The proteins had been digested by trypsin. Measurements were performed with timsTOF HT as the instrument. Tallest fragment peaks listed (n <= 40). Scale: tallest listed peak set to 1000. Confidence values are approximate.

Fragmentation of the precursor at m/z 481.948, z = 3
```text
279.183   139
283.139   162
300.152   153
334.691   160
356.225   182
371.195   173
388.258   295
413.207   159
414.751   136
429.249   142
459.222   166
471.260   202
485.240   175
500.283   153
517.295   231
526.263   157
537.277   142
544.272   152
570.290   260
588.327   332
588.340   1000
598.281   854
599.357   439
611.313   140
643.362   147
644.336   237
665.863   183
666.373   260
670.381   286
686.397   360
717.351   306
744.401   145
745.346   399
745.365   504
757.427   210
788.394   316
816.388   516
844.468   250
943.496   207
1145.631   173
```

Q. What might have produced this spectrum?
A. LGKGDKSAVAEIQK
How sure: very high

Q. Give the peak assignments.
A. 334.691 (b7-H2O++), 356.225 (b4), 371.195 (internal-EIQ), 388.258 (y3), 429.249 (internal-KGDK), 471.260 (b5), 500.283 (y4-NH3), 517.295 (y4), 588.340 (y5), 599.357 (b6), 665.863 (y13++), 670.381 (y6-NH3), 686.397 (b7), 757.427 (b8), 1145.631 (y11)

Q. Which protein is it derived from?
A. Tetratricopeptide repeat protein (D1631_17585, A0A3M7TKP4), residues 106 to 119 (shared; other genes: 1).

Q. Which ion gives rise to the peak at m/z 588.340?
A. It is y5 at m/z 588.340: the last 5 residues (AEIQK), charge 1+.

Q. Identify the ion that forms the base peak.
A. m/z 588.340, ion y5, the last 5 residues (AEIQK), charge 1+.

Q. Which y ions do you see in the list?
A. y3, y4, y5, y11 and y13.